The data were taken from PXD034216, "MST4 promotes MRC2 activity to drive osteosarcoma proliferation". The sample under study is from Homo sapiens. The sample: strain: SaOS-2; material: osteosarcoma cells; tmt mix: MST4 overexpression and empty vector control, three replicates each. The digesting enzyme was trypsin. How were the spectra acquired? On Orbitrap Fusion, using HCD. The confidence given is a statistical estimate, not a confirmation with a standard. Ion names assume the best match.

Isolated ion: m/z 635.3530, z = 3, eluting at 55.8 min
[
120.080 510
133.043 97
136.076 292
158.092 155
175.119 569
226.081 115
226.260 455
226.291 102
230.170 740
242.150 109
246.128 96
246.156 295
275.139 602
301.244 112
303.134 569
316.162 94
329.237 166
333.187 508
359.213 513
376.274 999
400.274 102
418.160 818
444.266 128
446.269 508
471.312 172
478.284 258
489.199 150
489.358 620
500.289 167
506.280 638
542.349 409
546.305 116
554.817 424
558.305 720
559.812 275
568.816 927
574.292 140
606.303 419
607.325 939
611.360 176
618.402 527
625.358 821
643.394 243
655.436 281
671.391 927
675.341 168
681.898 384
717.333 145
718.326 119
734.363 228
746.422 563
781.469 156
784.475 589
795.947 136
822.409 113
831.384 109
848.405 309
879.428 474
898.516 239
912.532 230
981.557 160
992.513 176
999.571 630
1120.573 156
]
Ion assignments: 175.119 y1+ | 246.156 y2+ | 574.292 y5+ | 675.341 y6+ | 822.409 y7+ | 879.428 y8+ | 992.513 y9+ | 1120.573 y10+ | 329.237 b1+ | 444.266 b2+ | 558.305 b3+ | 671.391 b4+ | 784.475 b5+ | 912.532 b6+ | 158.092 y1-NH3+ | 301.244 a1+ | 643.394 a4+ | 120.080 imm F | 230.170 cleaved tag
Candidate sequences: {"(+229.16)-VDNLLQLGFTAQEAR": "firm"}
Theoretical neutral mass: 1903.0366 Da
Intensity explained: 29%
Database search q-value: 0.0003
Measured neutral mass: 1903.037 Da
Stretches of unproven order: A11-E13